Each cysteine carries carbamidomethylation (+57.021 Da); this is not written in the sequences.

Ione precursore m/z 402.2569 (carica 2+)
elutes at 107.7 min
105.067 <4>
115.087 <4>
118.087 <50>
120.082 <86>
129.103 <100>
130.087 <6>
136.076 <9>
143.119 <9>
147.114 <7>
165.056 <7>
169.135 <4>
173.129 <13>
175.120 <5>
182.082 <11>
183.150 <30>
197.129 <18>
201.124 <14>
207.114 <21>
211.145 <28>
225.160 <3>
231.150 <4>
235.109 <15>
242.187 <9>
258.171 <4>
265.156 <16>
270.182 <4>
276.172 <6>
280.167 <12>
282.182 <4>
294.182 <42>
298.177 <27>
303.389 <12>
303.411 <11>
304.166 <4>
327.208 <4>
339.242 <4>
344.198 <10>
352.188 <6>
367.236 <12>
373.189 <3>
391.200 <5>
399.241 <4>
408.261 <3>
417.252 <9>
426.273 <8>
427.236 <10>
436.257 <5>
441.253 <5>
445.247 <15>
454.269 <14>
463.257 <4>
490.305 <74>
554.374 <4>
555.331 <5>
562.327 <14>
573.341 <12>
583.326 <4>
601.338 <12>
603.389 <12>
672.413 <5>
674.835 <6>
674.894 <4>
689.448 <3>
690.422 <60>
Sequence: IKPLSFV
Confidence: 85%
Not ruled out: ISIPVFK, probability 10%
The fragments do not clearly separate these candidates.
Modified residues: none | Formula: C40H66N8O9 | Precursor error: +4.9 ppm | Cleavages seen: 6 of 6 | Observed mass: 802.499 Da
Ions assigned, assuming the first:
- 118.087: y1
- 120.082: imm F
- 225.160: b2-NH3
- 242.187: b2
- 265.156: y2
- 270.182: b5²⁺
- 280.167: internal PLS-H2O
- 298.177: internal PLS
- 339.242: b3
- 352.188: y3
- 426.273: internal KPLS
- 445.247: internal PLSF
- 562.327: y5
- 672.413: y6-H2O
- 690.422: y6

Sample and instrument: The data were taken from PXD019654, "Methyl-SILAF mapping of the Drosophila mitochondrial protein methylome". The sample is from Drosophila melanogaster. Proteolytic enzyme: trypsin. Fragmentation = HCD.